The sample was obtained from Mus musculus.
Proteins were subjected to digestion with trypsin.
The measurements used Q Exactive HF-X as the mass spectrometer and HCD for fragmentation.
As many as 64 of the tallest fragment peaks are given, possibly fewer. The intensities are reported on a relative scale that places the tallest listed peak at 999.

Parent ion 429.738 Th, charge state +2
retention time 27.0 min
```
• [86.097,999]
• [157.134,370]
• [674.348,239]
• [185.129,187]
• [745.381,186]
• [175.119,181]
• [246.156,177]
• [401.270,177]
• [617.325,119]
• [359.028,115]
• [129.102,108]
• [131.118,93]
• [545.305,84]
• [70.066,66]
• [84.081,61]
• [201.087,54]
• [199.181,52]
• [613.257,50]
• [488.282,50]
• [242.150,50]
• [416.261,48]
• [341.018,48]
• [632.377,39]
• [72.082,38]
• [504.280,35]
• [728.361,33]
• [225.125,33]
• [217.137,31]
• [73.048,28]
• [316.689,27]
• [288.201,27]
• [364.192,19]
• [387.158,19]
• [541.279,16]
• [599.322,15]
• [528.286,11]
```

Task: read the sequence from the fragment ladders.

For the precursor at m/z 429.738 in charge state 2+, the neutral mass is 857.461 Da.

y ladder, starting at 19.018 for water plus a proton, read from the C-terminus:
y1 175.119: +156.101 = R
y2 288.201: +113.082 = L/I
y3 416.261: +128.060 = Q
y4 545.305: +129.044 = E
y5 674.348: +129.043 = E
y6 745.381: +71.033 = A
Gap between the last y ion and the whole peptide (MH+): 113.09 = L/I

The matching sequence is LAEEQLR, which has a calculated mass of 857.461 Da. The mass differences alone cannot distinguish L from I.

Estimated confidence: high, 99%
Assigned peaks:
- 86.097: immonium L/I
- 157.134: a2
- 175.119: y1
- 185.129: b2
- 201.087: int AE
- 242.150: int QL
- 288.201: y2
- 364.192: y6-H2O 2+
- 416.261: y3
- 545.305: y4
- 674.348: y5
- 728.361: y6-NH3
- 745.381: y6